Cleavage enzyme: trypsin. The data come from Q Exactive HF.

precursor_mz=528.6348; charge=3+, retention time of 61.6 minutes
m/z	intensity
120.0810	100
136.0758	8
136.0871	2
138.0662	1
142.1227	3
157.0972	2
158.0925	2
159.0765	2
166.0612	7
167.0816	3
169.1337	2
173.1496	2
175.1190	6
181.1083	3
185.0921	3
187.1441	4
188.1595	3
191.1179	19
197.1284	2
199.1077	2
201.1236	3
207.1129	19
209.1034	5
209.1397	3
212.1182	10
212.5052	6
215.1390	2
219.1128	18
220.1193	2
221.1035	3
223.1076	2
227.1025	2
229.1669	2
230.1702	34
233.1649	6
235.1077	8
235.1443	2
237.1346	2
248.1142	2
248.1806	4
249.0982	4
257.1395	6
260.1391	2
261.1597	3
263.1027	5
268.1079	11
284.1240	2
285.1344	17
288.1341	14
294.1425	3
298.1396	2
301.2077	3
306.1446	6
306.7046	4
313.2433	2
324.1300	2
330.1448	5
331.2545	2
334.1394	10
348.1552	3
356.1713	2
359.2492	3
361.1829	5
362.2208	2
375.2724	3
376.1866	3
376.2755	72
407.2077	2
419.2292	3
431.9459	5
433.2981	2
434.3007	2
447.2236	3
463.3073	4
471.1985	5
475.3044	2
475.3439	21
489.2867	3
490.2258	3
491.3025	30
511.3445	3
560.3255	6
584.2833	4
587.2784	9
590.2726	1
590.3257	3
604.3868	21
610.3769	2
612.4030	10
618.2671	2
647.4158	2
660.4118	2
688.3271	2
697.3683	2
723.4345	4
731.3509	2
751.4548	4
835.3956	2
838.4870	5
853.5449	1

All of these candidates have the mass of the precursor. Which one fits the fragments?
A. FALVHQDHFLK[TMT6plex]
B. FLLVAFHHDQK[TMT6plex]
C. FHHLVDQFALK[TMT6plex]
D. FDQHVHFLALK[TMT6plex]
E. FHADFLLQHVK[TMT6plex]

E, sequence FHADFLLQHVK[TMT6plex]. b and y ions matched to peaks: 2 for A, 2 for B, 2 for C, 2 for D and 10 for E.

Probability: 0.99
Fragment ions: 376.2755 [y1], 475.3439 [y2], 612.4030 [y3], 306.7046 [y3++], 853.5449 [y5], 285.1344 [b2], 356.1713 [b3], 471.1985 [b4], 618.2671 [b5], 731.3509 [b6], 359.2492 [y1-NH3], 723.4345 [y4-NH3], 362.2208 [y4-NH3++], 475.3044 [y6-NH3++], 257.1395 [a2], 590.2726 [a5], 324.1300 [HAD internal], 334.1394 [ADF internal], 376.1866 [DFL internal], 447.2236 [ADFL internal], 120.0810 [imm F], 230.1702 [tag ion]